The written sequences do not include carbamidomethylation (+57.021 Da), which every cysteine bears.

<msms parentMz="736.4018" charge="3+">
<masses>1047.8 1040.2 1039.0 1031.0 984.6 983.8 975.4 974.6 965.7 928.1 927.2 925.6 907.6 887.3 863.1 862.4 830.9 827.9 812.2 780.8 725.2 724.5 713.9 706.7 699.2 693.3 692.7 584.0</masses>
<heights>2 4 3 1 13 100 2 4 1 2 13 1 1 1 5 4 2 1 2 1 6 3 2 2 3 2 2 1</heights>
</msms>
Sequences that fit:
  LQLETEIE[Methyl]ALKEELLFM[Oxidation]K: very weak, 35%
  LQLETE[Methyl]IEALKEELLFM[Oxidation]K: very weak, 35%
Localization is not certain.
Observed mass: 2206.184 Da
Peak annotations for the leading candidate:
mz,ion
699.2,y(17)³⁺
862.4,y(14)²⁺
927.2,y(15)²⁺
974.6,y(16)-H2O²⁺
983.8,y(16)²⁺
1047.8,y(17)²⁺

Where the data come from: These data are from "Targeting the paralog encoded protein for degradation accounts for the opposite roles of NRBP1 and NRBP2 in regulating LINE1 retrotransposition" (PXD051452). Species sampled: Homo sapiens. Sample details: strain: MCF-7; material: cells; extract: immunoprecipitate, in-gel trypsin digest. Digestion enzyme: trypsin. The fragment scans are low resolution (about ±0.5 m/z).